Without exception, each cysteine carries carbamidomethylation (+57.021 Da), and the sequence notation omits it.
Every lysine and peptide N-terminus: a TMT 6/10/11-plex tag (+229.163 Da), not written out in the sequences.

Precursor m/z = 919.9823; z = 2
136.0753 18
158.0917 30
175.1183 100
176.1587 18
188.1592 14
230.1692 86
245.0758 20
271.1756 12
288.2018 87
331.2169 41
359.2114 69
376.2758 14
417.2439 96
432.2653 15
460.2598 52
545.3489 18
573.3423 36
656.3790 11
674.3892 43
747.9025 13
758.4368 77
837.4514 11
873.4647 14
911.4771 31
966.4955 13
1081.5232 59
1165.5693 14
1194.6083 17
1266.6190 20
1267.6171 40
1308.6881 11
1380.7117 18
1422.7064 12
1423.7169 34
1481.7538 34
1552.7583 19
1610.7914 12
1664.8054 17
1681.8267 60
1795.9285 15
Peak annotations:
136.0753 imm. Y
158.0917 y1-NH3
175.1183 y1
230.1692 tag ion
245.0758 int(EN[Deamidated])
271.1756 y2-NH3
288.2018 y2
331.2169 a1
359.2114 b1
417.2439 y3
432.2653 a2
460.2598 b2
545.3489 a3
573.3423 b3
656.3790 b4-H2O
674.3892 b4
758.4368 y6
837.4514 b5
873.4647 y7
966.4955 b6
1081.5232 b7
1165.5693 y9
1194.6083 b8
1266.6190 y10
1422.7064 b10
Interpretation: ETITYEN[Deamidated]LIDELR
How sure: 0.99
Modifications: deamidation on N7 | Formula: C78[13C]4H132N17[15N]O29 | Calculated mass: 1837.9512 Da | Precursor mass error: -0.6 ppm | Share of listed intensity explained: 73% | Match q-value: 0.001 | Protein match: Laminin subunit beta-1 (NEMVEDRAFT_v1g187372, A7S9X8) | Position in protein: 1717-1729 | Organism: Nematostella vectensis | Precursor neutral mass: 1837.950 Da

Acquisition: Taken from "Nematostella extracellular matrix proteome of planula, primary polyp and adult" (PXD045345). Organism: Nematostella vectensis. Experimental condition: material: decellularized mesoglea (extracellular matrix). The sample was digested using trypsin. Run on Q Exactive.